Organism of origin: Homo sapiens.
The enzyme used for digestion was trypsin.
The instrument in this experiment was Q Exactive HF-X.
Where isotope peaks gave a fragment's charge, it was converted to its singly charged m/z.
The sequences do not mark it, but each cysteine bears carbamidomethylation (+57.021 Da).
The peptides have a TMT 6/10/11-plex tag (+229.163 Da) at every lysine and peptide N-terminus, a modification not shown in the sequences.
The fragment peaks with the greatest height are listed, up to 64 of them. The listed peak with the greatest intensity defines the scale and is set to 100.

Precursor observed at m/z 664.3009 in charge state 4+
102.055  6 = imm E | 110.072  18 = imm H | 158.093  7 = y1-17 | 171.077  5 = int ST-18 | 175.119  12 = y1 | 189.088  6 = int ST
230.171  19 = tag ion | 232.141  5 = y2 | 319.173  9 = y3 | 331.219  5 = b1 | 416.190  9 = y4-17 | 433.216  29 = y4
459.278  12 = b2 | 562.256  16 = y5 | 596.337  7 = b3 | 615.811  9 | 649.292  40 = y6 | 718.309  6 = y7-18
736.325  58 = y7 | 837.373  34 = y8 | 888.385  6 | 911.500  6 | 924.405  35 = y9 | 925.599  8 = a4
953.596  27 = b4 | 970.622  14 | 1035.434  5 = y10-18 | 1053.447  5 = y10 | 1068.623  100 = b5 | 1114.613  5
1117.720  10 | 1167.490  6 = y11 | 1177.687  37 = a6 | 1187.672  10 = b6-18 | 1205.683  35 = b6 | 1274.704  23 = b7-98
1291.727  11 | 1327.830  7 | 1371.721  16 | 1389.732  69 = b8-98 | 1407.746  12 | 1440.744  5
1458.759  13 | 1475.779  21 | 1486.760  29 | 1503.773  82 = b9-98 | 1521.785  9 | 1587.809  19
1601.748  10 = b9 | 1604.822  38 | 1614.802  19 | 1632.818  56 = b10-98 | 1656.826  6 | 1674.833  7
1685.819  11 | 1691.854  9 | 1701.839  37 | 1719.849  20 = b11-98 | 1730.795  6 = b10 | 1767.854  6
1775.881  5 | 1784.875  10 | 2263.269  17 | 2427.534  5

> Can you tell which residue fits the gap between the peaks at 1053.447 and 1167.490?
The gap equals 114.043 and corresponds to asparagine (N), which has a residue mass of 114.043.

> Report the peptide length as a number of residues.
Number of residues: 19.

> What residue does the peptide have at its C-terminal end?
Arginine, symbol R.

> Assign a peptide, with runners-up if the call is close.
#1 TQHKDHS(+79.97)DNESTSSENSGR (confidence 0.99)

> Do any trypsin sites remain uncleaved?
Count: 1. Location: after K4.

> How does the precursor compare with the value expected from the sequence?
Compared with the calculated m/z (664.3016), the error amounts to -1.0 ppm.

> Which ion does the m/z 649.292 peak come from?
m/z 649.292 corresponds to y6, i.e. the last 6 residues (SENSGR), charge 1+.